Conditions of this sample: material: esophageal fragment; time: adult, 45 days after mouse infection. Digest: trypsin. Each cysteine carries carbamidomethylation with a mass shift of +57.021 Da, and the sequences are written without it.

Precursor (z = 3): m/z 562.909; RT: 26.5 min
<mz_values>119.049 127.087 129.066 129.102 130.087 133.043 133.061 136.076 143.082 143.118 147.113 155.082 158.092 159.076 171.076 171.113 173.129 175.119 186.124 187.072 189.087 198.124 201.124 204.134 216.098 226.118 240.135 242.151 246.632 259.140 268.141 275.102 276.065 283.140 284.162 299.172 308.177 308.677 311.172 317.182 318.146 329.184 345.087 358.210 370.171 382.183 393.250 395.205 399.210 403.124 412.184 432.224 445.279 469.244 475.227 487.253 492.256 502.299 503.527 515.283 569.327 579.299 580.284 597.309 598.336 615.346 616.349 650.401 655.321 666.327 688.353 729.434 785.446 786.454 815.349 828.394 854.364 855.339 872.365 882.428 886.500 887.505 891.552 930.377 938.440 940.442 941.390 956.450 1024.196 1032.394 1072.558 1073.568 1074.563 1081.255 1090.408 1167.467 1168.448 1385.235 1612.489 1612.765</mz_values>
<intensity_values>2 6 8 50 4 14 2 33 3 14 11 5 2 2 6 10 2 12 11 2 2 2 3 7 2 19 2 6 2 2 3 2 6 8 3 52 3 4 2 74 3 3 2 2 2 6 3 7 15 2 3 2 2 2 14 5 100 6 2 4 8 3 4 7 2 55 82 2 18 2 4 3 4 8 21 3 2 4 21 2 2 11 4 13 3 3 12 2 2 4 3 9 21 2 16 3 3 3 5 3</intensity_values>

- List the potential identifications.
  QRNPTCDCYPGYR
P(correct): 99%

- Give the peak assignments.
  y1 175.12
y3 395.21
y4 492.26
y4++ 246.63
y5 655.32
y6 815.35
y7 930.38
y8 1090.41
b3 399.21
b5 597.31
b7 872.37
b8 1032.39
y1-NH3 158.09
y4-NH3 475.23
b2-NH3 268.14
b3-NH3 382.18
b5-H2O 579.30
b5-NH3 580.28
b6-H2O++ 370.17
b7-H2O 854.36
b7-NH3 855.34
YPG internal 318.15
immonium C(cam) 133.04
immonium Y 136.08